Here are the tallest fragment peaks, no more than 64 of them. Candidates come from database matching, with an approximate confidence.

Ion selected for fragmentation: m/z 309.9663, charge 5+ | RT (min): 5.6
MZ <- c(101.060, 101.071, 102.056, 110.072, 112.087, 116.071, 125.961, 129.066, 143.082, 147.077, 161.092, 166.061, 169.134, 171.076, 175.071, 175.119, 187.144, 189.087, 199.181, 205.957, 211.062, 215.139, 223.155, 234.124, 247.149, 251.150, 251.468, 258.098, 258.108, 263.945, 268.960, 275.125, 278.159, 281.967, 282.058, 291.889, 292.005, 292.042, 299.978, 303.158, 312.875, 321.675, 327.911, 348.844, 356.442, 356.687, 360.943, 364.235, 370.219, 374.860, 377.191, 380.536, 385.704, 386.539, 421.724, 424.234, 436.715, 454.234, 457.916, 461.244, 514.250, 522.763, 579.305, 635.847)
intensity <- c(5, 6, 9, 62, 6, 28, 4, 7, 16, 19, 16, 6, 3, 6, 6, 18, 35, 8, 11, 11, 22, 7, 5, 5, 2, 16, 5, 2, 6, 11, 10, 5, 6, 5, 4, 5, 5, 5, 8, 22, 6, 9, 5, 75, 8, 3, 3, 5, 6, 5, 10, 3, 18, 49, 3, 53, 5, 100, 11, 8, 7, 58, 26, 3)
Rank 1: SSTLLHHQSSHRR
Est. probability: 0.99
PTMs: none | Chemical formula: C63H104N26O20 | Monoisotopic mass: 1544.7920 Da | Precursor mass error: +2.0 ppm | Precursor neutral mass: 1544.795 Da | Residues whose order the peaks leave open: S10-R12
Peaks accounted for: Imm-Q = 101.07, Imm-H = 110.07, Imm-R-NH3 = 112.09, a2 = 147.08, int(ST-CO) = 161.09, int(ST-H2O) = 171.08, b2 = 175.07, y1 = 175.12, int(TL-CO) = 187.14, int(ST) = 189.09, int(TL) = 215.14, int(LH-CO) = 223.16, int(LH) = 251.15, b3-H2O = 258.11, int(HH) = 275.13, y4++ = 278.16, y7+++ = 303.16, y5++ = 321.68, y8+++ = 348.84, int(LLH) = 364.24, y6-NH3++ = 377.19, y6++ = 385.70, y9+++ = 386.54, y10+++ = 424.23, y7++ = 454.23, y11+++ = 457.92, y8-NH3++ = 514.25, y8++ = 522.76, y9++ = 579.31, y10++ = 635.85

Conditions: The sample analysed here came from Homo sapiens. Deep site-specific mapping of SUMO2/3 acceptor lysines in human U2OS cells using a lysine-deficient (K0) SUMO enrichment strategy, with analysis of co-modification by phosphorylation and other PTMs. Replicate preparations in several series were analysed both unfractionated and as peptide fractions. The sample: strain: U2OS; material: cells; method: Q Exactive HF; fraction: F6. Proteins were digested with trypsin. Precursors were fragmented using HCD.